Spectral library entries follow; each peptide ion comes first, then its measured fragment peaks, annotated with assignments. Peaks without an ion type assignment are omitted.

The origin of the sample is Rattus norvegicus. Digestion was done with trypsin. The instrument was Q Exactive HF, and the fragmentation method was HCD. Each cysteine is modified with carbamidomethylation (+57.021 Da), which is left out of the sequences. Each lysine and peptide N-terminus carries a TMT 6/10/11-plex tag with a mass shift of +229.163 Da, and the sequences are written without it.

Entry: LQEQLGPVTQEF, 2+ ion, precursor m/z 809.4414
mass=101.072 intensity=9 id=immonium Q
mass=120.081 intensity=24 id=immonium F
mass=155.082 intensity=11 id=int(GP)
mass=166.086 intensity=26 id=y1
mass=169.134 intensity=30 id=int(PV-28)
mass=197.128 intensity=9 id=int(PV)
mass=212.103 intensity=7 id=int(TQ-18)
mass=230.114 intensity=53 id=int(TQ)
mass=230.170 intensity=26 id=tag ion
mass=240.098 intensity=6 id=int(QE-18)
mass=254.151 intensity=8 id=int(GPV)
mass=258.109 intensity=13 id=int(QE)
mass=277.118 intensity=34 id=y2-18
mass=280.166 intensity=18 id=int(PVT-18)
mass=295.129 intensity=8 id=y2
mass=298.176 intensity=10 id=int(PVT)
mass=343.255 intensity=11 id=b1
mass=355.198 intensity=6 id=int(GPVT)
mass=359.157 intensity=23 id=int(TQE)
mass=405.178 intensity=15 id=y3-18
mass=423.188 intensity=5 id=y3
mass=471.313 intensity=12 id=b2
mass=507.210 intensity=6 id=y4-17
mass=524.235 intensity=6 id=y4
mass=555.278 intensity=6 id=int(PVTQE)
mass=600.358 intensity=21 id=b3
mass=728.415 intensity=60 id=b4
mass=813.504 intensity=10 id=a5
mass=841.500 intensity=67 id=b5
mass=881.491 intensity=5 id=b6-17
mass=898.521 intensity=100 id=b6
mass=995.573 intensity=6 id=b7
mass=1066.649 intensity=22 id=a8
mass=1094.644 intensity=39 id=b8
mass=1195.692 intensity=11 id=b9
Confidence: 99%

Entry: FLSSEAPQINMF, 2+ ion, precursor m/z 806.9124
mass=101.072 intensity=4 id=immonium Q
mass=104.053 intensity=12 id=immonium M
mass=120.081 intensity=9 id=immonium F
mass=166.086 intensity=3 id=y1
mass=198.124 intensity=7 id=int(PQ-28)
mass=218.096 intensity=15 id=int(NM-28)
mass=226.119 intensity=58 id=int(PQ)
mass=228.135 intensity=9 id=int(IN)
mass=230.171 intensity=10 id=tag ion
mass=246.091 intensity=11 id=int(NM)
mass=297.127 intensity=9 id=y2
mass=297.159 intensity=3 id=int(APQ)
mass=339.204 intensity=10 id=int(PQI)
mass=359.175 intensity=3 id=int(INM)
mass=377.236 intensity=7 id=b1
mass=453.246 intensity=20 id=int(PQIN)
mass=490.319 intensity=7 id=b2
mass=577.356 intensity=8 id=b3
mass=664.384 intensity=7 id=b4
mass=732.345 intensity=4 id=y6-17
mass=749.368 intensity=3 id=y6
mass=765.436 intensity=7 id=a5
mass=775.413 intensity=4 id=b5-18
mass=793.430 intensity=51 id=b5
mass=836.473 intensity=7 id=a6
mass=846.459 intensity=5 id=b6-18
mass=864.468 intensity=100 id=b6
mass=1061.584 intensity=4 id=a8
mass=1089.580 intensity=32 id=b8
mass=1202.663 intensity=5 id=b9
mass=1316.713 intensity=3 id=b10
Confidence: 90%

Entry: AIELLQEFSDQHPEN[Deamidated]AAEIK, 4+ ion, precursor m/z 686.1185
mass=101.072 intensity=12 id=immonium Q
mass=102.056 intensity=18 id=immonium E
mass=110.072 intensity=19 id=immonium H
mass=120.081 intensity=32 id=immonium F
mass=230.170 intensity=39 id=tag ion
mass=258.109 intensity=10 id=int(N[Deamidated]AA)
mass=376.276 intensity=100 id=y1
mass=489.361 intensity=50 id=y2
mass=543.335 intensity=40 id=b3
mass=618.408 intensity=12 id=y3
mass=656.419 intensity=71 id=b4
mass=689.445 intensity=7 id=y4
mass=760.483 intensity=11 id=y5
mass=769.502 intensity=31 id=b5
mass=858.432 intensity=11 id=y13^2
mass=982.475 intensity=28 id=b15-18^2
mass=1101.598 intensity=30 id=y8
Confidence: 90%